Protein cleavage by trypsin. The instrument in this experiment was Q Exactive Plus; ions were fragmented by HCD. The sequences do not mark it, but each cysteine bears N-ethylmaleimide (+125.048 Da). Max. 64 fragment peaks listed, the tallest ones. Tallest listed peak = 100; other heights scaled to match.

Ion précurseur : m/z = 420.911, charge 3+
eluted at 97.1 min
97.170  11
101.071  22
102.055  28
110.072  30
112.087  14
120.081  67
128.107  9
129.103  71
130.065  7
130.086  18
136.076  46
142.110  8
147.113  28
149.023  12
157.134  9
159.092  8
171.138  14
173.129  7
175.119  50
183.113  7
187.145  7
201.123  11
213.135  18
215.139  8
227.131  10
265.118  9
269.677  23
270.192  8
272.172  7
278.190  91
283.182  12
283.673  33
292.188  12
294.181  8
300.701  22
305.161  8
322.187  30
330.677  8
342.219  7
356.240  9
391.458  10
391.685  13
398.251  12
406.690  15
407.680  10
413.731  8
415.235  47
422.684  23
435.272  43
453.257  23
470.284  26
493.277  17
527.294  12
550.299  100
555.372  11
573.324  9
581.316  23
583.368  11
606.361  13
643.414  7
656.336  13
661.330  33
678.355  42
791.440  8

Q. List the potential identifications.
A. RKANLQDLFR
Estimated confidence: 99%

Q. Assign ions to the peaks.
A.
101.071 Q immonium
112.087 R-17 immonium
120.081 F immonium
175.119 y1
227.131 b4-17^2
283.182 b5-18^2
283.673 b5-17^2
292.188 b5^2
305.161 y2-17
322.187 y2
330.677 y5-18^2
356.240 b3
413.731 b7^2
415.235 precursor-17^3
435.272 y3
453.257 b4-17
470.284 b4
550.299 y4
555.372 a5
583.368 b5
661.330 y5-17
678.355 y5
791.440 y6

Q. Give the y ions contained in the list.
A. y1, y2, y3, y4, y5 and y6.

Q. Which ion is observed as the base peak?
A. That peak, m/z 550.299, is y4: the last 4 residues (DLFR), charge 1+.